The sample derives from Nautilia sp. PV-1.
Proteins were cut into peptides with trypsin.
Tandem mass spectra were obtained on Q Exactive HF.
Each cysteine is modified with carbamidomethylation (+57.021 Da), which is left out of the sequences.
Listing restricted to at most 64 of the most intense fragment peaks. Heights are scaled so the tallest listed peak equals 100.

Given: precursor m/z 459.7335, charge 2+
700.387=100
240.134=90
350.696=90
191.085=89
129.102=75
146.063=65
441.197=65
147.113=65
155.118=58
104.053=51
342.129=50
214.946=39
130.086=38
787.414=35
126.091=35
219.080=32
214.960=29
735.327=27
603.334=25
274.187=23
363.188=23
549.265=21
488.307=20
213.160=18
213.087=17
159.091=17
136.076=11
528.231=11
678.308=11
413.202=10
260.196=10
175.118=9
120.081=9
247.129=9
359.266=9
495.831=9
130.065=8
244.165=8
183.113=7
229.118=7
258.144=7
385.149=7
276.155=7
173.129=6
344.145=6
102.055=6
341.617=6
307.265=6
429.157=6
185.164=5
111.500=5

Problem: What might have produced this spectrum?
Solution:
1) MSPDEVIK (confidence 0.99)

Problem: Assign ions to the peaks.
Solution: 700.387 [y_6] | 350.696 [y_6++] | 191.085 [a_2] | 129.102 [y_1-H2O] | 441.197 [internal-PDEV] | 147.113 [y_1] | 104.053 [imm(M)] | 342.129 [internal-PDE] | 130.086 [y_1-NH3] | 787.414 [y_7] | 219.080 [b_2] | 603.334 [y_5] | 488.307 [y_4] | 213.160 [internal-VI] | 213.087 [internal-PD] | 260.196 [y_2] | 359.266 [y_3] | 229.118 [internal-EV] | 344.145 [internal-DEV] | 102.055 [imm(E)] | 185.164 [internal-VI-CO]

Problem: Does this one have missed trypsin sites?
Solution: None were missed.